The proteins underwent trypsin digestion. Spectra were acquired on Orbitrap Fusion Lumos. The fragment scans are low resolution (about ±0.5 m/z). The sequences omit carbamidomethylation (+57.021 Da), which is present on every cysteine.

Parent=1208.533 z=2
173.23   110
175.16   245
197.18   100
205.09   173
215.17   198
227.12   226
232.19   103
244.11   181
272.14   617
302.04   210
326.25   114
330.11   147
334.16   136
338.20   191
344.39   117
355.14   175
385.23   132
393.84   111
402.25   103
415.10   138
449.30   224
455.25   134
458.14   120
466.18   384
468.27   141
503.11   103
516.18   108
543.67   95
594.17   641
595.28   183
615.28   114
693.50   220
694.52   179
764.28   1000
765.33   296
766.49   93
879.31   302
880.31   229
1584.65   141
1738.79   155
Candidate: DGVLTEAMM(+15.99)DACVQDAVQQYR (prob. 50%); alternatively DGVLTEAM(+15.99)MDACVQDAVQQYR (prob. 45%)
The peaks do not settle the modification site.
Ions assigned, taking the likeliest candidate: 764.28 is y6 | 594.17 is y4 | 272.14 is b3 | 466.18 is y3 | 879.31 is y7 | 765.33 is y6 13C | 175.16 is y1 | 449.30 is y3-NH3 | 693.50 is y5 | 338.20 is y2 | 595.28 is y4 13C | 244.11 is a3 | 468.27 is b5-H2O | 385.23 is b4 | 458.14 is a5 | 615.28 is b6 | 173.23 is b2